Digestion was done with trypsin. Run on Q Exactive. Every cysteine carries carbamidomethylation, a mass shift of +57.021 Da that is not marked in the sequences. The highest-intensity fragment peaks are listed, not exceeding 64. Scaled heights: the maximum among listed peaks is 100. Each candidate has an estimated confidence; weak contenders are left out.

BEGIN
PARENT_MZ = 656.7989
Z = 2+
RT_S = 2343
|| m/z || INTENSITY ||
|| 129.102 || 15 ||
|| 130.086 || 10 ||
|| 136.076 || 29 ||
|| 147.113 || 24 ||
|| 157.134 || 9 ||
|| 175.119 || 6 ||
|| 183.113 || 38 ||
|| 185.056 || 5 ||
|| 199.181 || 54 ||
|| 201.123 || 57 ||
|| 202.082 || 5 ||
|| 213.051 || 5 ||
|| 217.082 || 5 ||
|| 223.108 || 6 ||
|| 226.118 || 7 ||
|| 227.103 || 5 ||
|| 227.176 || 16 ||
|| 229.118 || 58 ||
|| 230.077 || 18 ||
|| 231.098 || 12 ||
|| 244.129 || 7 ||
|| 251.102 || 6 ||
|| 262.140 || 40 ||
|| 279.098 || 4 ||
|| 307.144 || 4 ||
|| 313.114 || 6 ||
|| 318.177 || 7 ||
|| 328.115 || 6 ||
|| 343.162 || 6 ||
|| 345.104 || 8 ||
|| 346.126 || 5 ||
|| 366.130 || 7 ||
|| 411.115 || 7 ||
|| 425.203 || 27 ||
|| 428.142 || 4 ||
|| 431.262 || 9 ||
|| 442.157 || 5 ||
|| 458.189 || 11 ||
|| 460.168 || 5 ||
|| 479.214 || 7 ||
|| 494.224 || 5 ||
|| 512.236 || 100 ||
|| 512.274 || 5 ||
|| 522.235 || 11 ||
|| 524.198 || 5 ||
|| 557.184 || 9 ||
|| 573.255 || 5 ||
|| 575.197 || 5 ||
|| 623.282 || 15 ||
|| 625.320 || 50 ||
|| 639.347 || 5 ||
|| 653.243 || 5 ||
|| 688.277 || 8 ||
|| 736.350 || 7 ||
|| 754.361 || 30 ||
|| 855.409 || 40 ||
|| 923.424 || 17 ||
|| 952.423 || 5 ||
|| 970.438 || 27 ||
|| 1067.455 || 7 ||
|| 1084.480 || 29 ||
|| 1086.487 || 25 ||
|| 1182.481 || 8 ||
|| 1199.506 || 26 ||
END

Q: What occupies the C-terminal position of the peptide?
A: K, that is, lysine.

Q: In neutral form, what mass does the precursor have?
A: The value is 1311.583 Da, the product of (m/z − 1.00728) and 2.

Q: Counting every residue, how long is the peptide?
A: 11 residues long.

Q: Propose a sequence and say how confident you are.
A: LDNDTEISYDK
Estimated probability: 99%

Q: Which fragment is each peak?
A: 129.102 -> y1-H2O, 130.086 -> y1-NH3, 136.076 -> immonium Y, 147.113 -> y1, 201.123 -> a2, 202.082 -> internal DN-CO, 217.082 -> internal DT, 223.108 -> internal SY-CO, 229.118 -> b2, 230.077 -> internal DN, 231.098 -> internal TE, 244.129 -> y2-H2O, 251.102 -> internal SY, 262.140 -> y2, 279.098 -> internal YD, 328.115 -> internal DTE-H2O, 343.162 -> b3, 345.104 -> internal DND, 346.126 -> internal DTE, 366.130 -> internal SYD, 425.203 -> y3, 458.189 -> b4, 460.168 -> internal NDTE, 479.214 -> internal ISYD, 494.224 -> y4-H2O, 512.236 -> y4, 625.320 -> y5, 688.277 -> b6, 736.350 -> y6-H2O, 754.361 -> y6, 855.409 -> y7, 952.423 -> y8-H2O, 970.438 -> y8, 1067.455 -> y9-NH3, 1084.480 -> y9, 1182.481 -> y10-NH3, 1199.506 -> y10
Looks chimeric with: IIYGGSVTGGTCK [z=2] - 227.176 -> b2, 307.144 -> y2, 522.235 -> y5, 623.282 -> y6, 923.424 -> y10, 1086.487 -> y11